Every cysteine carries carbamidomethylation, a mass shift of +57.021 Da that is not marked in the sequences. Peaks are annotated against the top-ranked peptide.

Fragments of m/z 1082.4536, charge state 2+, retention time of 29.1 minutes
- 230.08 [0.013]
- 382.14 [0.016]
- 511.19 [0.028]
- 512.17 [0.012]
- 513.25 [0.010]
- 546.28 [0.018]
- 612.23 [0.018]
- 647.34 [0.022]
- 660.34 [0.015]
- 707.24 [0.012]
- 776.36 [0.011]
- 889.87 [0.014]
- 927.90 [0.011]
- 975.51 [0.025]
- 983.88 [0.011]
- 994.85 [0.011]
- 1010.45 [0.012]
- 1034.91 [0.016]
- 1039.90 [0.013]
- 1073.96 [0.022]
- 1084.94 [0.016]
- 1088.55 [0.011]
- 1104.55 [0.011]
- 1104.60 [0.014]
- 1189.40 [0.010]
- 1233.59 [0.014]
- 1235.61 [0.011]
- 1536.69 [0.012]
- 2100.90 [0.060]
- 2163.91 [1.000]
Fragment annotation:
546.28 y4
647.34 y5 +T
975.51 y9
1104.55 y10 +E
1233.59 y11 +E
382.14 b3 +YM[+15.9949]A
511.19 b4 +E
612.23 b5 +T
1189.40 b10
1073.96 prec-NH3(2+)
2163.91 prec
Putative IDs:
- YM[+15.9949]AETM[+15.9949]GDEESGAITEIER 0.90
Mods: oxidation on M2 and oxidation on M6
Chemical formula: C87H138N22O38S2
Calculated monoisotopic mass: 2162.8984 Da
Backbone bonds with an ion: 8 of 18
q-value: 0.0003
Protein's organism: Caulobacter vibrioides
Precursor neutral mass: 2162.893 Da
Residues the ladder does not order: Y1-A3, M6-D8, S11-I14, E16-R19

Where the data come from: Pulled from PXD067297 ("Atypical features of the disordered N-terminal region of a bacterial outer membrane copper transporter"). Taxon: Caulobacter vibrioides NA1000. Sample conditions: strain: NA1000; medium: PYE. Proteolytic enzyme: trypsin. Instrument used: timsTOF Pro.